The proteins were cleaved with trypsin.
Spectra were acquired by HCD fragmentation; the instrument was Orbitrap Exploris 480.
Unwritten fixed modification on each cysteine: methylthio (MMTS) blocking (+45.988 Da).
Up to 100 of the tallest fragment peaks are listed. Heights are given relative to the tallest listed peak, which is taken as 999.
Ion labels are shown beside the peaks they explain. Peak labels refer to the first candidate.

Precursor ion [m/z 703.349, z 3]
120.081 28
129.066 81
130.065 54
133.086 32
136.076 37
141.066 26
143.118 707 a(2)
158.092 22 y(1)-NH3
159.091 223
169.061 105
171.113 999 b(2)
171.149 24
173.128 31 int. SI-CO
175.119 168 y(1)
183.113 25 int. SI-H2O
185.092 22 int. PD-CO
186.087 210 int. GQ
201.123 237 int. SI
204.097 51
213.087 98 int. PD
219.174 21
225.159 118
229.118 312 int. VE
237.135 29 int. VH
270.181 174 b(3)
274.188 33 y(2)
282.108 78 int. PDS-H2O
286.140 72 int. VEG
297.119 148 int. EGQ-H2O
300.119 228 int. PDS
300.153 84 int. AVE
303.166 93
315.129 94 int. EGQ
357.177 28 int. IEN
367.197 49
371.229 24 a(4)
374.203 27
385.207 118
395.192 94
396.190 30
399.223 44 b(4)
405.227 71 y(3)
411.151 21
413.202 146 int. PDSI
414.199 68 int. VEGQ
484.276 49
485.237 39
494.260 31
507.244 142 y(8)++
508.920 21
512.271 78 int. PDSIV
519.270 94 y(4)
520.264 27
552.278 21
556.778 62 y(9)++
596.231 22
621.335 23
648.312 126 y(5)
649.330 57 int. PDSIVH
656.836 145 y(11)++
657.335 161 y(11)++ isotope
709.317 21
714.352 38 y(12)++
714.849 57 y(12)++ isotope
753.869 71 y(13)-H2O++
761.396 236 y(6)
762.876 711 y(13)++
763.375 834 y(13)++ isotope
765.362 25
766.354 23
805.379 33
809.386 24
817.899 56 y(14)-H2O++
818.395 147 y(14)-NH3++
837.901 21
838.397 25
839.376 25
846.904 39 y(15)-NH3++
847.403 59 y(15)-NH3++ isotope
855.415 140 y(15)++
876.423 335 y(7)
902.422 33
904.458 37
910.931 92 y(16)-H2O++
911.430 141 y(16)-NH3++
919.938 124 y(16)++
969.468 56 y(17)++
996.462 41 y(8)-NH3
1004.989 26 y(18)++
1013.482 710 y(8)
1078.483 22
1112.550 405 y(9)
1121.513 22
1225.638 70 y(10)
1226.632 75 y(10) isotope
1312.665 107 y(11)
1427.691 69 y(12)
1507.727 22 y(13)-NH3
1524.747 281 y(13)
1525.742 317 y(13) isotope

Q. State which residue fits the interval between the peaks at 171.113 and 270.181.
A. Observed difference: 99.068. Matching residue: valine (V). Residue mass: 99.068.

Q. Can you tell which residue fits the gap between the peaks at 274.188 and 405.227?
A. The separation is 131.039, consistent with methionine (M) at residue mass 131.040.

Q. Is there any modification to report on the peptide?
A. Modifications to report: none.

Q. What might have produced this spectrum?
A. VAVEGQPDSIVHDIENMVR
Estimated confidence: 0.99

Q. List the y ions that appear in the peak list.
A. y1, y2, y3, y4, y5, y6, y7, y8, y9, y10, y11, y12, y13, y15, y16, y17 and y18.

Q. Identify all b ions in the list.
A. b2, b3 and b4.